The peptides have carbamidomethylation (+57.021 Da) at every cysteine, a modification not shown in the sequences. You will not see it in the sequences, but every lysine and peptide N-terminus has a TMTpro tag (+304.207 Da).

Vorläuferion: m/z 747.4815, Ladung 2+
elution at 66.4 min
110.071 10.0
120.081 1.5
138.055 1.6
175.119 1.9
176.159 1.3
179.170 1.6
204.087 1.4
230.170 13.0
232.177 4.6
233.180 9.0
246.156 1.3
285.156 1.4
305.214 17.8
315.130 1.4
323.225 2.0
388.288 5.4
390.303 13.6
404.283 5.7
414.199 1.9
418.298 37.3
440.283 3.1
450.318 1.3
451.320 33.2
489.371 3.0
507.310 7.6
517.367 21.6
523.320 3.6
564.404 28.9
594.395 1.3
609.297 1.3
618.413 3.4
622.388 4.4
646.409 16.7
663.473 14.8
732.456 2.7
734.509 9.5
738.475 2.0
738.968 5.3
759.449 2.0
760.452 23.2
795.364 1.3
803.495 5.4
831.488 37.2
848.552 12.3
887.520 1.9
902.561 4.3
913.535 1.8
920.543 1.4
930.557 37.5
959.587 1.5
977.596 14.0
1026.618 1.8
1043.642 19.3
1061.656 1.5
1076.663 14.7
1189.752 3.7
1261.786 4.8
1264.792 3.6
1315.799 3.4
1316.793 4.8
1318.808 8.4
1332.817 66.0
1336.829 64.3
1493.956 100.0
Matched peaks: y(1) +K (451.32); y(2) +L (564.40); y(3) +V (663.47); y(4) +A (734.51); y(5) +N (848.55); y(6) +E (977.60); y(7) +V (1076.66); b(1) +L (418.30); b(2) +V (517.37); b(3) +E (646.41); b(4) +N (760.45); b(5) +A (831.49); b(6) +V (930.56); b(7) +L (1043.64); y(6)-18 (959.59); b(6)-17 (913.54); b(7)-17 (1026.62); a(1) (390.30); a(2) (489.37); a(3) (618.41); a(4) (732.46); a(5) (803.50); a(6) (902.56); p-18^2 (738.48); p-17^2 (738.97); p (1493.96); NAV internal (285.16); ENA internal (315.13); VENA internal (414.20); whole tag (305.21)
Best hit: LVENAVLK
How sure: 0.99
PTMs: only the fixed ones
Molecular formula: C56[13C]14H122N12[15N]4O18
Monoisotopic mass: 1492.9474 Da
Error: +0.7 ppm
Share of listed intensity explained: 66%
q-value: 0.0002
Measured neutral mass: 1492.948 Da
Order not shown by the fragments: none

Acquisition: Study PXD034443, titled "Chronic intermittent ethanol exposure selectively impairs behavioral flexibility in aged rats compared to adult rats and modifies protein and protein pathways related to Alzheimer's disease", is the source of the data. Sample organism: Rattus norvegicus. Sample conditions: material: hippocampus; time: aged (70 weeks old at start); tmt mix: ethanol gavage and water gavage rats; fraction: 10. Proteins were proteolysed with trypsin. Tandem mass spectra were obtained on Q Exactive HF.